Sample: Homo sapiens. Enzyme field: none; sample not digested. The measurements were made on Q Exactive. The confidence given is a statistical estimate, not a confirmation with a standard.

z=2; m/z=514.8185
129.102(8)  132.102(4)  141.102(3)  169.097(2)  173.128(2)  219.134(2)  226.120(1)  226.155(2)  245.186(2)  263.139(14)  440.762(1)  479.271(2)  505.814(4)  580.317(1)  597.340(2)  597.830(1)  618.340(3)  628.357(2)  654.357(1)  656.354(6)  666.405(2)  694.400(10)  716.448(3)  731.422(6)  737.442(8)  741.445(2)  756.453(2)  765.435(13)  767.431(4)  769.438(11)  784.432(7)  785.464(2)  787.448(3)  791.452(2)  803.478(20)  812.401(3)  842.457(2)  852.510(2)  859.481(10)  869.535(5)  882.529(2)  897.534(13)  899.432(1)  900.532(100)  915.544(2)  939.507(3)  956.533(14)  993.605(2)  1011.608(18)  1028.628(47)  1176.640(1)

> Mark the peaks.
132.102 is y1, 226.155 is b2, 245.186 is y2, 505.814 is parent-H2O^2, 656.354 is int PSARML, 716.448 is y6, 785.464 is y7-H2O, 803.478 is y7, 869.535 is a8, 882.529 is y8-H2O, 897.534 is b8, 900.532 is y8, 1028.628 is parent

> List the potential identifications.
1. KPSARMLLL (0.99)

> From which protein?
Pyridoxine-5'-phosphate oxidase (PNPO, Q9NVS9), residues 91 to 99.

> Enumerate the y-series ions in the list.
y1, y2, y6, y7 and y8.

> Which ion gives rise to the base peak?
The peak at m/z 900.532 comes from y8, that is, the last 8 residues (PSARMLLL), charge 1+.